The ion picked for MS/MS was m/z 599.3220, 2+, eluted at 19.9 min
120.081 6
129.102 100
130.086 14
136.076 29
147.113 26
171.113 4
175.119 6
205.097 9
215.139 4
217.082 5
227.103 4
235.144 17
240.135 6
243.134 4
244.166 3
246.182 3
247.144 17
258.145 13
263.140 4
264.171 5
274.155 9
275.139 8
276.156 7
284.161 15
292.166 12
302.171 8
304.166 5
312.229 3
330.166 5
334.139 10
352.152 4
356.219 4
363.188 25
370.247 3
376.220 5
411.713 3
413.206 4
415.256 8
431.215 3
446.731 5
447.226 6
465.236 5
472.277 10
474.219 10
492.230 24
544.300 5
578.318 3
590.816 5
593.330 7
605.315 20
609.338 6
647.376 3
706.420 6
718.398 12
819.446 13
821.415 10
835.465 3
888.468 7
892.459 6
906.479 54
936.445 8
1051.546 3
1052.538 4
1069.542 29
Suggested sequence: KYSTLLESEK (99%)
Modifications: none; Elemental formula: C53H88N12O19; Monoisotopic mass: 1196.6289 Da; Mass error: +0.5 ppm; Intensity explained: 73%; Protein: Adenosine deaminase 2 (ADA2, Q9NZK5); Taxon: Homo sapiens; Neutral mass: 1196.629 Da
Fragment assignments:
120.081 6 unknown
129.102 100 y1-H2O
130.086 14 y1-NH3
136.076 29 immonium Y
147.113 26 y1
171.113 4 unknown
175.119 6 unknown
205.097 9 unknown
215.139 4 internal TL
217.082 5 internal ES
227.103 4 unknown
235.144 17 unknown
240.135 6 unknown
243.134 4 internal LE
244.166 3 unknown
246.182 3 unknown
247.144 17 unknown
258.145 13 y2-H2O
263.140 4 unknown
264.171 5 a2
274.155 9 b2-H2O
275.139 8 b2-NH3
276.156 7 y2
284.161 15 internal STL-H2O
292.166 12 b2
302.171 8 internal STL
304.166 5 unknown
312.229 3 unknown
330.166 5 internal LES
334.139 10 internal YST-H2O
352.152 4 internal YST
356.219 4 internal LLE
363.188 25 y3
370.247 3 unknown
376.220 5 unknown
411.713 3 unknown
413.206 4 unknown
415.256 8 internal STLL
431.215 3 unknown
446.731 5 unknown
447.226 6 unknown
465.236 5 internal YSTL
472.277 10 unknown
474.219 10 y4-H2O
492.230 24 y4
544.300 5 unknown
578.318 3 unknown
590.816 5 unknown
593.330 7 b5
605.315 20 y5
609.338 6 unknown
647.376 3 unknown
706.420 6 b6
718.398 12 y6
819.446 13 y7
821.415 10 unknown
835.465 3 b7
888.468 7 y8-H2O
892.459 6 unknown
906.479 54 y8
936.445 8 unknown
1051.546 3 unknown
1052.538 4 unknown
1069.542 29 y9

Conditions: Taxon: Homo sapiens. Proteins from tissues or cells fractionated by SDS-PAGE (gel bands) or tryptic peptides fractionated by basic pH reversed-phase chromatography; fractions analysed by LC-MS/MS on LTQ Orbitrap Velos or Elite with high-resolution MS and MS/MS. For these spectra the fragmentation method was HCD.